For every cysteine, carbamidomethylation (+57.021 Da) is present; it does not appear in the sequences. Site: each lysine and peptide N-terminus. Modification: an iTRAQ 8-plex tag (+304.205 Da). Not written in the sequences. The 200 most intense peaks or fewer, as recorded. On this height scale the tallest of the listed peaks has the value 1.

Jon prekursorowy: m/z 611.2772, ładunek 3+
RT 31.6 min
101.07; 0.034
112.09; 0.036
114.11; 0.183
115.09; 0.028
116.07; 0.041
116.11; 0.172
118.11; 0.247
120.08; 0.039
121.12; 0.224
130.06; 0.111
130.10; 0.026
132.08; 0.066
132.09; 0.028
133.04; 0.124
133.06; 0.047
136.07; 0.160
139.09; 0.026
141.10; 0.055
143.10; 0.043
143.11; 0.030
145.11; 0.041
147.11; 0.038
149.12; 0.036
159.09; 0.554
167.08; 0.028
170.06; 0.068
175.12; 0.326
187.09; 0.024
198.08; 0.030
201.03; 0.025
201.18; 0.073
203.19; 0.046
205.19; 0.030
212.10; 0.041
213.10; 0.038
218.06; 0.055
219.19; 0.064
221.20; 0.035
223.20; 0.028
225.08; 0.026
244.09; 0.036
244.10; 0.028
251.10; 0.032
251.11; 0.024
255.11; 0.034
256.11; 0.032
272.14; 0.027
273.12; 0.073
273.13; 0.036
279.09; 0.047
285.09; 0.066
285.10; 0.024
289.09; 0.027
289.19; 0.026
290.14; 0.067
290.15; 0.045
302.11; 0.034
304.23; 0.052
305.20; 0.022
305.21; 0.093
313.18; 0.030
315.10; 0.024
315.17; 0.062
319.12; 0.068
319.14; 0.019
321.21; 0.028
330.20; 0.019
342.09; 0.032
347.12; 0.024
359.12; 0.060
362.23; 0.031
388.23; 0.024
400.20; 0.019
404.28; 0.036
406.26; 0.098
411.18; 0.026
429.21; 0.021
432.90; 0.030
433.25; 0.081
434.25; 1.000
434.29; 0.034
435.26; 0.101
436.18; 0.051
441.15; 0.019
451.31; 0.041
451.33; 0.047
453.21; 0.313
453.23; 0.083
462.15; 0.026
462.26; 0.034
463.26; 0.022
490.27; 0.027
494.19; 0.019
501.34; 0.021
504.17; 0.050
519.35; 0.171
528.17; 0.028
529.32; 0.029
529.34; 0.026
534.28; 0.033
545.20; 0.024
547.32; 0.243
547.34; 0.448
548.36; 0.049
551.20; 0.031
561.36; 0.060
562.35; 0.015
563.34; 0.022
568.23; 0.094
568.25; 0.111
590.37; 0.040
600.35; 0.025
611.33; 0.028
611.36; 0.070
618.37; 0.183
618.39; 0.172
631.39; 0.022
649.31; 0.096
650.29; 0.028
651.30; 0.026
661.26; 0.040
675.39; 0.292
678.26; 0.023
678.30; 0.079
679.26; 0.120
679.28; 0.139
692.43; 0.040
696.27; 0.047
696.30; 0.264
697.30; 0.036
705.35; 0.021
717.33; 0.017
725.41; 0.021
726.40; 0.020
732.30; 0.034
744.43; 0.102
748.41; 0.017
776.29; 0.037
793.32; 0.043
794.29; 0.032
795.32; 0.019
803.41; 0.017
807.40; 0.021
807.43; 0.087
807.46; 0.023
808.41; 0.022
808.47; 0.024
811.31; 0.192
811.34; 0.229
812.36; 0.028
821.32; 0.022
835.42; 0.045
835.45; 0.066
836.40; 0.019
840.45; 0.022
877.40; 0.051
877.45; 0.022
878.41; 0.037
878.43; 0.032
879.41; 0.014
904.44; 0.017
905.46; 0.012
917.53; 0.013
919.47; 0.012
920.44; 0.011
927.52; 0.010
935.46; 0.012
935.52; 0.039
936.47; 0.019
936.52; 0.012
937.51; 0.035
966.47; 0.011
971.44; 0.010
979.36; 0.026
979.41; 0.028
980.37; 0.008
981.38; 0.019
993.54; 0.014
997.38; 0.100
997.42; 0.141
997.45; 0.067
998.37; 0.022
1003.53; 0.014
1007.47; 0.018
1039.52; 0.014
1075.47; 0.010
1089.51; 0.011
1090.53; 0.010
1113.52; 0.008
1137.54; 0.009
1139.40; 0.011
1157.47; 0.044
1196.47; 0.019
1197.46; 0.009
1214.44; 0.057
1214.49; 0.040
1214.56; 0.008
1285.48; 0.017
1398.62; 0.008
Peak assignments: {"101.07": "immonium Q", "112.09": "immonium R-NH3", "114.11": "tag reporter", "116.11": "tag reporter", "118.11": "tag reporter", "121.12": "tag reporter", "133.04": "immonium C(cam)", "136.07": "immonium Y", "159.09": "immonium W", "175.12": "y(1)", "218.06": "internal-GC", "244.09": "internal-DQ", "251.10": "internal-DY-CO", "272.14": "y(2)-H2O", "273.12": "y(2)-NH3", "279.09": "internal-DY", "290.14": "y(2)", "305.21": "tag ion", "406.26": "a(1)", "434.25": "b(1)", "435.26": "b(1) M+1", "436.18": "y(3)-NH3", "453.21": "y(3)", "519.35": "a(2)", "529.32": "b(2)-H2O", "545.20": "internal-WDQD", "547.34": "b(2)", "551.20": "y(4)-NH3", "568.23": "y(4)", "590.37": "a(3)", "600.35": "b(3)-H2O", "618.37": "b(3)", "675.39": "b(4)", "679.26": "y(5)-NH3", "696.30": "y(5)", "793.32": "y(6)-H2O", "794.29": "y(6)-NH3", "811.31": "y(6)", "835.42": "b(5)", "979.36": "y(7)-H2O", "980.37": "y(7)-H2O M+1", "997.42": "y(7)", "1139.40": "y(8)-H2O", "1214.44": "y(9)", "1285.48": "y(10)"}
Top candidate: ELAGCWDQDYDR (confidence 0.99)
Mods: only the fixed ones
Elemental formula: C71[13C]7H114N21[15N]O27S
Monoisotopic mass: 1830.8150 Da
Precursor error: -2.8 ppm
Backbone bonds with an ion: 11 of 11
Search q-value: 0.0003
Taxon: Felis catus
Order not shown by the fragments: none

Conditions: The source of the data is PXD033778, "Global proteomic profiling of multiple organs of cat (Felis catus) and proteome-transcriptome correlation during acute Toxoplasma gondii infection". Sample: Felis catus. Conditions of this sample: time: 7 days post-infection. Proteins were proteolysed with trypsin. The instrument in this experiment was TripleTOF 5600.